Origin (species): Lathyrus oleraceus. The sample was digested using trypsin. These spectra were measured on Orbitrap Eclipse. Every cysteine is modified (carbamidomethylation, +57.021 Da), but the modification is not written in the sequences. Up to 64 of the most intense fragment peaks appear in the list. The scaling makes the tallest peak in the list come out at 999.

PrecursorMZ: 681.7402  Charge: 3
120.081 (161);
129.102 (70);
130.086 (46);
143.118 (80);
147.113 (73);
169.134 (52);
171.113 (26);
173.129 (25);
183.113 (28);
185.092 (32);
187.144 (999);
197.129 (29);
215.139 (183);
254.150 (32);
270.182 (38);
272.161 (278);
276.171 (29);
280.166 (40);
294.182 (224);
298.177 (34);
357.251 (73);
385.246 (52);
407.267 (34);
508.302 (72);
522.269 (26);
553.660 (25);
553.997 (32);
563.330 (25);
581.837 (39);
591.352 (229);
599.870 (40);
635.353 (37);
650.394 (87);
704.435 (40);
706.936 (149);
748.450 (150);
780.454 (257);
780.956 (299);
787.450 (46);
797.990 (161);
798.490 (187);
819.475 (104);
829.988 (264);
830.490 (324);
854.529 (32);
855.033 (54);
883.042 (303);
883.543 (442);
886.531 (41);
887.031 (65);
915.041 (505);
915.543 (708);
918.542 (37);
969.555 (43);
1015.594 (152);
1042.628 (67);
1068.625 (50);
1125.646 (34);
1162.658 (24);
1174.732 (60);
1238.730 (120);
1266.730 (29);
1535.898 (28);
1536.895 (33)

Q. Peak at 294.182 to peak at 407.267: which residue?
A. The gap comes to 113.085. The residue that fits is leucine or isoleucine (L/I), residue mass 113.084.

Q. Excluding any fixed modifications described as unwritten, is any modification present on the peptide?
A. The answer is yes: oxidation on M6.

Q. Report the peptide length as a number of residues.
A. Number of residues: 18.

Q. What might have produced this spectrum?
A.
#1 TLGLVM(ox)LTRPQILPSIFK, probability 0.99

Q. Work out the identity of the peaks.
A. 187.144 is a2, 915.543 is y16++ isotope, 915.041 is y16++, 883.543 is y16-CH4SO++ isotope, 830.490 is y14++ isotope, 883.042 is y16-CH4SO++, 780.956 is y13++ isotope, 272.161 is b3, 829.988 is y14++, 780.454 is y13++, 591.352 is y5, 294.182 is y2, 798.490 is y14-CH4SO++ isotope, 215.139 is b2, 797.990 is y14-CH4SO++, 120.081 is immonium F, 748.450 is y13-CH4SO++, 706.936 is y12++, 650.394 is y11++, 143.118 is internal-LG-CO, 357.251 is a4, 147.113 is y1, 129.102 is y1-H2O, 1042.628 is y9, 887.031 is y15++ isotope, 855.033 is y15-CH4SO++ isotope, 385.246 is b4, 130.086 is y1-NH3, 886.531 is y15++, 280.166 is internal-LPS-H2O, 599.870 is y10++, 704.435 is y6, 270.182 is internal-GLV, 407.267 is y3, 298.177 is internal-LPS, 185.092 is internal-PS, 854.529 is y15-CH4SO++, 254.150 is b3-H2O, 276.171 is y2-H2O, 197.129 is b2-H2O, 171.113 is internal-LG

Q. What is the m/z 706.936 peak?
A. The ion observed at m/z 706.936 is y12++. It represents the last 12 residues (LTRPQILPSIFK), charge 2+.

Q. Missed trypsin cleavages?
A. No site was missed.

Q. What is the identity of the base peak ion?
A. That's a2 at m/z 187.144, in other words the first 2 residues (TL), charge 1+, minus CO.